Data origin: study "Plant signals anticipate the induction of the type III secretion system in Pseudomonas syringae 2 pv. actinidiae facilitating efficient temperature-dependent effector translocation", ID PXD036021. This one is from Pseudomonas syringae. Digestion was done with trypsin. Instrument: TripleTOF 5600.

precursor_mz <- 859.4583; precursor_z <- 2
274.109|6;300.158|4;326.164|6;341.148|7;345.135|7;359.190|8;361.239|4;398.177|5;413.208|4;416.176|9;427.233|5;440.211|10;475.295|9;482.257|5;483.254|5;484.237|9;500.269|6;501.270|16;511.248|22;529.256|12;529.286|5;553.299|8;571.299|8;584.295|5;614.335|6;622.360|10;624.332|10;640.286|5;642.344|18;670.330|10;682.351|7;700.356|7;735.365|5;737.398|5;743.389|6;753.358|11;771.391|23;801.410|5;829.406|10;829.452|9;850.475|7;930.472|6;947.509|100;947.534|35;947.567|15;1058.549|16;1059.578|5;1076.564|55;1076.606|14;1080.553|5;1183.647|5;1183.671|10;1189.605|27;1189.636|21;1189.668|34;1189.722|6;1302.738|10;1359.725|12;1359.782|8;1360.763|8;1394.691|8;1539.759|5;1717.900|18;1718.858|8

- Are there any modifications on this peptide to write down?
  Modifications to report: none.

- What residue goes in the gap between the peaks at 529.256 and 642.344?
  Delta = 113.088; match: leucine or isoleucine (L/I) (residue mass 113.084).

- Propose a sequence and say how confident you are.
  AASEGLLEPLDFNTIK
Assignment confidence: confident
Other possibilities: none

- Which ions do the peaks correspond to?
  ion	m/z
y3	361.24
y4	475.30
y5	622.36
y6	737.40
y7	850.48
y8	947.51
y9	1076.56
y10	1189.64
y11	1302.74
y12	1359.73
b5	416.18
b6	529.26
b7	642.34
b8	771.39
y9-H2O	1058.55
b4-H2O	341.15
b6-H2O	511.25
b7-H2O	624.33
a6	501.27
a8	743.39
parent	1717.90

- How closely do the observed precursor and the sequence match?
  The calculated m/z comes out at 859.4540, for an error of +5.0 ppm.

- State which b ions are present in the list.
  b5, b6, b7 and b8.

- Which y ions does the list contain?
  y3, y4, y5, y6, y7, y8, y9, y10, y11 and y12.

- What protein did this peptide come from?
  ABC transporter substrate-binding protein (YA0595_13215, A0AAW4DXT4), residues 93 to 108 (not unique: other genes encoding it, 3).